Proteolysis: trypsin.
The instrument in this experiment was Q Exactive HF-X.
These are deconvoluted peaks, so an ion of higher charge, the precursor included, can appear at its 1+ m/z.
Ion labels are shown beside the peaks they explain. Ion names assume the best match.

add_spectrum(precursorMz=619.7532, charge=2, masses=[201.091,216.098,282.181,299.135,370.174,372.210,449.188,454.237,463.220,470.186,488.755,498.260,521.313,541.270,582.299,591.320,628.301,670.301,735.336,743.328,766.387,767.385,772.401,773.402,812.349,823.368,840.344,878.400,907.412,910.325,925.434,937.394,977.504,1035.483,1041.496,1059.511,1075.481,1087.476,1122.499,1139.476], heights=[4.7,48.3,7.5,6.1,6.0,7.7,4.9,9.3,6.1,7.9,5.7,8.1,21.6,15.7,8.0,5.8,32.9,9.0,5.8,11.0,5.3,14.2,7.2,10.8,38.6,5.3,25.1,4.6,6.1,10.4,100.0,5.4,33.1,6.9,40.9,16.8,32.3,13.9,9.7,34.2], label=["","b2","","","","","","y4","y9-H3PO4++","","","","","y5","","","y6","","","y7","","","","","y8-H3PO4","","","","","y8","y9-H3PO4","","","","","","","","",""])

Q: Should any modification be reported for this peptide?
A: Yes. To report: phosphorylation on S4 and a heavy SILAC label on R11.

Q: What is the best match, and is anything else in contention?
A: SQLS[Phospho]DSSSADR[Label:13C(6)] (confident)

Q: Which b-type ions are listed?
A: b2.